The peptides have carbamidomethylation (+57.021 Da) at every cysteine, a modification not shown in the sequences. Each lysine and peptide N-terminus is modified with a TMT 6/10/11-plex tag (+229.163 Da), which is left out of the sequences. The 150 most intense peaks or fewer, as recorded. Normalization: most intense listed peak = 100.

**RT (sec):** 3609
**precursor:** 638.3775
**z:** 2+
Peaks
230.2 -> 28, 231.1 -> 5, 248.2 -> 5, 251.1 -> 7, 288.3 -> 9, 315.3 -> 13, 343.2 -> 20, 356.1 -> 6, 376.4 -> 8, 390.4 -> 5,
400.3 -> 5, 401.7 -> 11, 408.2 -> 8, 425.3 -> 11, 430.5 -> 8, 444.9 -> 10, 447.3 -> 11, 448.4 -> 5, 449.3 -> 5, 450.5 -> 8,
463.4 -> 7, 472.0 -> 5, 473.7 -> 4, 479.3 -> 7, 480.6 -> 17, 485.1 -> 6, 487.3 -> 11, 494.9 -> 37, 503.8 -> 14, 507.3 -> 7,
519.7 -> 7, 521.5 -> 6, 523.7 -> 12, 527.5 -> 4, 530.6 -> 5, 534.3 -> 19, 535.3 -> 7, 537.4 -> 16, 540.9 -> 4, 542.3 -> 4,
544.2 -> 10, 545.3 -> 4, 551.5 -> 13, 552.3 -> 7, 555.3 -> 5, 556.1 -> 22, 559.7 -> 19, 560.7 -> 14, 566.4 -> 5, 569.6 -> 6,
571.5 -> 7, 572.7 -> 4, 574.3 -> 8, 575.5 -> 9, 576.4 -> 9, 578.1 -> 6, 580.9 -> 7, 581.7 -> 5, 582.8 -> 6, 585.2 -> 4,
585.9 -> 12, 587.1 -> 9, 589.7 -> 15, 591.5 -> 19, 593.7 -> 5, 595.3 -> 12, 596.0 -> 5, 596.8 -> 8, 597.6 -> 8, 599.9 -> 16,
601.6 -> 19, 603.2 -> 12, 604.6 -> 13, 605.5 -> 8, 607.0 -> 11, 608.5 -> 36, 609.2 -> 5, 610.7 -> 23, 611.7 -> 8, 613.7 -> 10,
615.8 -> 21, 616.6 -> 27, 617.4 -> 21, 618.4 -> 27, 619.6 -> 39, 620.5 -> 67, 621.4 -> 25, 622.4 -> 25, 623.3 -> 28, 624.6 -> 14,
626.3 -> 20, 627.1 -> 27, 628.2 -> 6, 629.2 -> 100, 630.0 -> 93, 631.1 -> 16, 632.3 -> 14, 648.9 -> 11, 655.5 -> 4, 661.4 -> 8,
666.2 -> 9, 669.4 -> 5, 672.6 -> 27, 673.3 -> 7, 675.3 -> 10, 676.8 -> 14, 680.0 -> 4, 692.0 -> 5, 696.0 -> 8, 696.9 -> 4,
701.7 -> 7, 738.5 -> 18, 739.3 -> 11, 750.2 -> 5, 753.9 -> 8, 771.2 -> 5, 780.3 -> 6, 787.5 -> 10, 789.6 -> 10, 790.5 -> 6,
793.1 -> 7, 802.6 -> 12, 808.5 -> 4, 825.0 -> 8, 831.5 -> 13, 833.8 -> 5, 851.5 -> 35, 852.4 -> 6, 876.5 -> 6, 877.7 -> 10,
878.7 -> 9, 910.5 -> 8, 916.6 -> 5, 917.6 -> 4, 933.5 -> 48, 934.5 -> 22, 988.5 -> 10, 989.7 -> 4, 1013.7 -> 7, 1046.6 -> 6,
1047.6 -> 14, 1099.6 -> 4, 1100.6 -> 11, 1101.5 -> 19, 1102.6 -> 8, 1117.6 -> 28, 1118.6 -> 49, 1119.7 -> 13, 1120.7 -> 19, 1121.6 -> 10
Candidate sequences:
  LGSGGHLHLR [confident, 99%]
Modifications: only the fixed ones | Calculated monoisotopic mass: 1274.7410 Da | Precursor error: -0.5 ppm | Share of listed intensity explained: 22% | Bond coverage: 9 of 9 | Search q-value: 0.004 | Species: Homo sapiens
Fragment annotation:
- precursor-H2O++, 629.2
- y9, 933.5
- b8++, 494.9
- b7, 851.5
- y9 13C, 934.5
- b1, 343.2
- b9, 1101.5
- b6, 738.5
- a1, 315.3
- y3, 425.3
- b3, 487.3
- y7, 789.6
- b8, 988.5
- y5, 675.3
- b4, 544.2
- y2, 288.3
- b9 13C, 1102.6
- y3-NH3, 408.2
- y8, 876.5
- y7 13C, 790.5
- b7 13C, 852.4
- b2, 400.3
- b4 13C, 545.3
- b8 13C, 989.7

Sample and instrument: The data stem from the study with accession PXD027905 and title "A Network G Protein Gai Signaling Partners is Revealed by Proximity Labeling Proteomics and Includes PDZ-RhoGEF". Source organism: Homo sapiens. Protein digestion was performed with trypsin. Setup: Orbitrap Fusion, CID. The fragment scans are low resolution (about ±0.5 m/z).